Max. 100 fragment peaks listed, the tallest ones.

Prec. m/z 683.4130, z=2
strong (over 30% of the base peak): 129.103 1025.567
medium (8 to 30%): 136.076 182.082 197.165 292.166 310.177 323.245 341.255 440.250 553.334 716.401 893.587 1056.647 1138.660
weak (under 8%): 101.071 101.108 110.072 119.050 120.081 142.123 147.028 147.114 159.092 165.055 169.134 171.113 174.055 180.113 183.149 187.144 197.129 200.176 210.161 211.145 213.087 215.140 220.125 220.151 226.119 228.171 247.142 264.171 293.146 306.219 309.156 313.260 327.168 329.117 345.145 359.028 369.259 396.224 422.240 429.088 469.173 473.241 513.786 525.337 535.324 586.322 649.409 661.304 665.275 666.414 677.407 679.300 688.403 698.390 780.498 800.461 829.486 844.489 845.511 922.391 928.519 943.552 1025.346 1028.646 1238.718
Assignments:
y1 +Y 182.08
y2 +K 310.18
y3 +Y 473.24
y4 +L 586.32
y6 +TI 800.46
y7 +Q 928.52
y8 +P 1025.57
y9 +L 1138.66
b2 +KV 228.17
b3 +L 341.26
b7 780.50
b8 +L 893.59
b9 +Y 1056.65
y2-H2O 292.17
y2-NH3 293.15
b2-H2O 210.16
b2-NH3 211.15
b3-H2O 323.25
b6-H2O 649.41
a1 101.11
a2 200.18
a3 313.26
int(TI-CO) 187.14
int(TI-H2O) 197.13
int(TI) 215.14
int(PQ) 226.12
int(PQT-H2O) 309.16
int(PQT) 327.17
int(LPQT) 440.25
int(PQTIL) 553.33
int(PQTILY) 716.40
Q immonium 101.07
Y immonium 136.08
Match: KVLPQTILYKY (confidence 99%)
Theoretical neutral mass: 1364.8068 Da
Precursor mass error: +3.4 ppm
Share of listed intensity explained: 56%
Bond coverage: 8 of 10
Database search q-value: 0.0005
Protein: E3 ubiquitin-protein ligase RNF216 (RNF216, Q9NWF9)
Location: 575-585
Measured neutral mass: 1364.811 Da
Order not fixed by the main ion series: K1-V2, T6-I7

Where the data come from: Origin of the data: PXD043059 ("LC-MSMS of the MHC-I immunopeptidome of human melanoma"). Source species: Homo sapiens. Recorded for this sample: extract: MHC class I immunoprecipitated peptides. The peptides were analyzed without enzymatic digestion. For these measurements the instrument was orbitrap.